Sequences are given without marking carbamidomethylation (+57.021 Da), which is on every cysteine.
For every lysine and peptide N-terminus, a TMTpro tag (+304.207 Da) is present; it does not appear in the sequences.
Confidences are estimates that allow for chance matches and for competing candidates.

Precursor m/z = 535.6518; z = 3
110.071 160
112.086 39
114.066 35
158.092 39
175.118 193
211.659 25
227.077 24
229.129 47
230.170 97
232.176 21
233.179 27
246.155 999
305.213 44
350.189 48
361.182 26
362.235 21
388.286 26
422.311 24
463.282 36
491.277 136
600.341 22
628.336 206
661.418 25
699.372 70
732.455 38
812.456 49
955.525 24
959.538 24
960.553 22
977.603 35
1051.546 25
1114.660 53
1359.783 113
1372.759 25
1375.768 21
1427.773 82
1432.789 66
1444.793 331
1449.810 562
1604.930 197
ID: GEHAIKDAR
Match probability: 50%
Other possibilities: GEHALKDAR (50%)
What each peak is under the best match:
110.071 H immonium
112.086 R-NH3 immonium
158.092 y1-NH3
175.118 y1
229.129 y2-NH3
246.155 y2
305.213 intact tag
350.189 b4^2
361.182 y3
362.235 b1
463.282 a2
491.277 b2
600.341 a3
628.336 b3
661.418 int. IKD
699.372 b4
732.455 int. AIKD
812.456 b5
977.603 y6
1114.660 y7
1359.783 b7
1604.930 precursor

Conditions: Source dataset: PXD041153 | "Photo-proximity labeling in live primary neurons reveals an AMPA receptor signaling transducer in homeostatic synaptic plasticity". Biological source: Rattus norvegicus. Photo-proximity labeling with antibody-conjugated flavin photocatalysts was used in live primary rat neurons to biotinylate and recover proteins near the GluA1 subunit of AMPA receptors. Enriched proteins were quantified by TMT multiplexed proteomics to find interactors, leading to a calcium sensor involved in homeostatic plasticity. Sample details: material: primary neurons. The peptides result from digestion with trypsin. These spectra were measured on Orbitrap Exploris 480. Processing: isotope clusters collapsed and converted to charge 1; other peaks left as measured.